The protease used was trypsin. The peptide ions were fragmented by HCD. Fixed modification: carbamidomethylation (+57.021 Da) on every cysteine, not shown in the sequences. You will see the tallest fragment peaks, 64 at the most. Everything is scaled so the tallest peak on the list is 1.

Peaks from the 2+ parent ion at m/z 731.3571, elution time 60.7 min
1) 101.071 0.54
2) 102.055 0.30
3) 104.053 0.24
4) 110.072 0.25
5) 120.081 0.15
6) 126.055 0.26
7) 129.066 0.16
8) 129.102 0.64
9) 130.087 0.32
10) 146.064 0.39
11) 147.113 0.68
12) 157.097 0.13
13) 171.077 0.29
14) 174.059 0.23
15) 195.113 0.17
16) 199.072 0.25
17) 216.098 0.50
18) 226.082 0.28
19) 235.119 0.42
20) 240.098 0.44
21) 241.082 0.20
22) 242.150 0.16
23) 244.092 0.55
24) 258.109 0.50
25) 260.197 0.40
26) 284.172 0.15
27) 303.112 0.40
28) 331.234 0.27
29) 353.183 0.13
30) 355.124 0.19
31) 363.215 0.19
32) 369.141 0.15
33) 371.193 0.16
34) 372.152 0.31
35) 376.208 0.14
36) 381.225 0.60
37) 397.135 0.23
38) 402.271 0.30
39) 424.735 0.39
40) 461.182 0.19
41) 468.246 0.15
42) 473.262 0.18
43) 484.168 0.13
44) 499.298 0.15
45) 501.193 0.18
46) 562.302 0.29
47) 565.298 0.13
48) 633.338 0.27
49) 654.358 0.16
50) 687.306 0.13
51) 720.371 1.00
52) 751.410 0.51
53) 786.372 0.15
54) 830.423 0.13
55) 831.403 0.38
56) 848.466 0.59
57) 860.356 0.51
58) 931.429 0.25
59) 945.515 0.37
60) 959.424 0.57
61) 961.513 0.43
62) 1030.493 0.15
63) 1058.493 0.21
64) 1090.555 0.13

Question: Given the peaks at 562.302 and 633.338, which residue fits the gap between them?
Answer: Difference 71.036, in line with alanine (A) (residue mass 71.037).

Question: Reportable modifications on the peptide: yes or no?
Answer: No.

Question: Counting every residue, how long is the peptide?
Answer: Peptide length = 13 residues.

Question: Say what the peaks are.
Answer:
- 147.113: y1
- 260.197: y2
- 331.234: y3
- 402.271: y4
- 562.302: y5
- 633.338: y6
- 720.371: y7
- 961.513: y9
- 1090.555: y10
- 244.092: b2
- 372.152: b3
- 501.193: b4
- 129.102: y1-H2O
- 130.087: y1-NH3
- 830.423: y8-H2O
- 831.403: y8-NH3
- 226.082: b2-H2O
- 355.124: b3-NH3
- 484.168: b4-NH3
- 216.098: a2
- 303.112: int ACA
- 353.183: int QEL-H2O
- 371.193: int QEL
- 101.071: Q immonium
- 102.055: E immonium

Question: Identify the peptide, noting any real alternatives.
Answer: NEQELQSACAALK (confidence 99%)

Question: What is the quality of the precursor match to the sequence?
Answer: Against the calculated m/z of 731.3537, the error is +4.6 ppm.

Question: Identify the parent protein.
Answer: Golgb1 protein (Golgb1, B2RWW2), residues 395 to 407.